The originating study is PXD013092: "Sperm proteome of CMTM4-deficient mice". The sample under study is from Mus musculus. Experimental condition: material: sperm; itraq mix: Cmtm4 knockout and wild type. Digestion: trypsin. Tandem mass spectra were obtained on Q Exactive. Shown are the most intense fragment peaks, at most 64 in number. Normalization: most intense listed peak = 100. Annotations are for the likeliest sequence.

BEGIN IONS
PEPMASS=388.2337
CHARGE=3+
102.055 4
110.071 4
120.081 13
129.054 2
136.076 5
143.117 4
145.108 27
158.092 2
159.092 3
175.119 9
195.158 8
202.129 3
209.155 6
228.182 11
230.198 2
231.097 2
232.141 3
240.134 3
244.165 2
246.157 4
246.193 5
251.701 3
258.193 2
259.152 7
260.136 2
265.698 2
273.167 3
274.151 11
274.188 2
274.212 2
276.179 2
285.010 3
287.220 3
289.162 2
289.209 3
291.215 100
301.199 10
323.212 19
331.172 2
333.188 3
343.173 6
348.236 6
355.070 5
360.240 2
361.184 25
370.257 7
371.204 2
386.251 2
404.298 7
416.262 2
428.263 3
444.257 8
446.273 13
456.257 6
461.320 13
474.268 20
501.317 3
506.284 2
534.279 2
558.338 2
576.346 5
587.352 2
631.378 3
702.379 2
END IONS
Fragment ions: y1 at 291.215, y2 at 404.298, y3 at 461.320, y4 at 576.346, b1 at 274.151, b2 at 361.184, b3 at 474.268, b4 at 587.352, b5 at 702.379, y1-NH3 at 274.188, y4-H2O at 558.338, b2-H2O at 343.173, b3-H2O at 456.257, a1 at 246.157, a2 at 333.188, a3 at 446.273, imm. E at 102.055, cleaved tag at 145.108
Rank 1: [iTRAQ4plex]-ESLIDGIK[iTRAQ4plex], 50% or [iTRAQ4plex]-ESILDGLK[iTRAQ4plex], 50%
Observed mass: 1161.679 Da